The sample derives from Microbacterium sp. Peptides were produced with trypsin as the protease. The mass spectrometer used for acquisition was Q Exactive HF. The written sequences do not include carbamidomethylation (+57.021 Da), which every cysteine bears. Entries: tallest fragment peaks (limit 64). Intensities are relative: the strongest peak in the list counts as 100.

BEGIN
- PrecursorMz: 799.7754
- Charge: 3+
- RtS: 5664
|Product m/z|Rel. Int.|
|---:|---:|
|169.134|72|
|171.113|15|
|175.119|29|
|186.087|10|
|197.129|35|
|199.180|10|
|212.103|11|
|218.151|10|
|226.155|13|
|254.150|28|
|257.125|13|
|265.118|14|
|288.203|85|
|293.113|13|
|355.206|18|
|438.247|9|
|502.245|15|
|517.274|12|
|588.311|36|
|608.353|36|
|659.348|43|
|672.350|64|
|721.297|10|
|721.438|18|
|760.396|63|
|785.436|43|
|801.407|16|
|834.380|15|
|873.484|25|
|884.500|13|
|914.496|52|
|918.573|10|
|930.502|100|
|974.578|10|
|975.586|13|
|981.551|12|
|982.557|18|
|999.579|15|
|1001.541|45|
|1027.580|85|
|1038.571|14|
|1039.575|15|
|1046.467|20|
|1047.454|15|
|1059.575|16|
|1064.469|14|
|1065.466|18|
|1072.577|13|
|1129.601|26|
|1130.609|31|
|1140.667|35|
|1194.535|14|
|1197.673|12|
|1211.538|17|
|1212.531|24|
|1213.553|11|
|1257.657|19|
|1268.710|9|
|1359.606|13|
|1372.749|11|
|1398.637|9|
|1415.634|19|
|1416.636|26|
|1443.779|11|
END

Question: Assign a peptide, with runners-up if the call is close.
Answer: SEITRDVLIIGAGAAGLTAANDLR
Chance of being right: 99%

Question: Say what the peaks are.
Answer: 171.113 is internal IG, 175.119 is y1, 186.087 is internal AN, 257.125 is internal AAN, 288.203 is y2, 517.274 is y4, 588.311 is y5, 659.348 is y6, 760.396 is y7, 801.407 is b7, 873.484 is y8, 914.496 is b8, 930.502 is y9, 999.579 is a9, 1001.541 is y10, 1027.580 is b9, 1072.577 is y11, 1129.601 is y12, 1130.609 is y12 M+1, 1140.667 is b10, 1257.657 is y14
Likely co-fragmented peptide: EGSYFHLTEFFGPVLGIM[Oxidation]HAK (3+), giving 218.151 is y2, 502.245 is y4, 672.350 is y6, 721.297 is b6, 785.436 is y7, 834.380 is b7, 884.500 is y8, 981.551 is y9, 1064.469 is b9, 1211.538 is b10, 1415.634 is b12